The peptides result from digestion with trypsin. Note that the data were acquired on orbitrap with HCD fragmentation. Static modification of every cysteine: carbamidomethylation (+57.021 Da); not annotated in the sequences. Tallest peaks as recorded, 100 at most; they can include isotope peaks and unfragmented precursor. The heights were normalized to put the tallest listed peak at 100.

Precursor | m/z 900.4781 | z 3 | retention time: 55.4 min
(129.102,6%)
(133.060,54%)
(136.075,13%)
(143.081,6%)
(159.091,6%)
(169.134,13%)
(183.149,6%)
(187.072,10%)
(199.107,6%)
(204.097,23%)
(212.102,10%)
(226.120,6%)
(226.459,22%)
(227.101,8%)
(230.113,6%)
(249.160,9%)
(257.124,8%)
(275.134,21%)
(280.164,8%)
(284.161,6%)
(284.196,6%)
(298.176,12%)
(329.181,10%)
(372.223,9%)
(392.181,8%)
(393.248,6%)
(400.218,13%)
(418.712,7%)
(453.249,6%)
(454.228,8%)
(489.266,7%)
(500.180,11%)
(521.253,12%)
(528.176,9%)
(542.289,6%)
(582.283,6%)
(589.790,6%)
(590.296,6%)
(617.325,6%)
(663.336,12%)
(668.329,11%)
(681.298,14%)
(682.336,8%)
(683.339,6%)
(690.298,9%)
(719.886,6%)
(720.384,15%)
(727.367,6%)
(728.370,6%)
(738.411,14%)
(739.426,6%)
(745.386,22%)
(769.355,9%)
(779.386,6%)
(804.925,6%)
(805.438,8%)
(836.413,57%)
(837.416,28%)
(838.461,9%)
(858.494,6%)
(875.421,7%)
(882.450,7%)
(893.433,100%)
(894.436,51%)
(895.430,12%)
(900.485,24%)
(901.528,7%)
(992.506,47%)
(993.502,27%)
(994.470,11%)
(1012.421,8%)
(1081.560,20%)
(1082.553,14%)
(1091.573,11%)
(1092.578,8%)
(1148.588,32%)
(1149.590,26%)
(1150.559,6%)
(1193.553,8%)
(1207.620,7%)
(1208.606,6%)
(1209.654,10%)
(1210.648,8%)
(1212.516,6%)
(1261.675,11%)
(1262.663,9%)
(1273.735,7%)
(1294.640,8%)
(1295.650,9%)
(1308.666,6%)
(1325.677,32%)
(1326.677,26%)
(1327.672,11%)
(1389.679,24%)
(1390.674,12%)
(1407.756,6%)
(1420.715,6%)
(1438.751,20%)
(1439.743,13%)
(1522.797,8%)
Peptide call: ATGVAPQIVDEPFIIGVVGPAFSGETK
Confidence: high
Modified residues: none
Molecular formula: C124H195N29O38
Explained intensity: 51%
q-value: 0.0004
Order not fixed by the main ion series: A1-G3, P6-I8, V9-E11, P12-F13, P20-A21, S23-K27
Annotation:
m/z 129.102: y1-H2O
m/z 212.102: b3-H2O
m/z 226.120: GPA internal
m/z 230.113: b3
m/z 284.196: IIG internal
m/z 329.181: b4
m/z 372.223: a5
m/z 400.218: b5
m/z 418.712: y8++
m/z 521.253: y5
m/z 668.329: y6
m/z 682.336: PQIVDE internal
m/z 683.339: PQIVDE internal isotope
m/z 738.411: b8
m/z 836.413: y8
m/z 837.416: y8 isotope
m/z 875.421: y9-H2O
m/z 893.433: y9
m/z 894.436: y9 isotope
m/z 900.485: parent+++
m/z 992.506: y10
m/z 993.502: y10 isotope
m/z 1081.560: b11
m/z 1091.573: y11
m/z 1092.578: y11 isotope
m/z 1148.588: y12
m/z 1149.590: y12 isotope
m/z 1261.675: y13
m/z 1325.677: b13
m/z 1326.677: b13 isotope
m/z 1327.672: b13 2nd isotope
m/z 1438.751: b14
m/z 1439.743: b14 isotope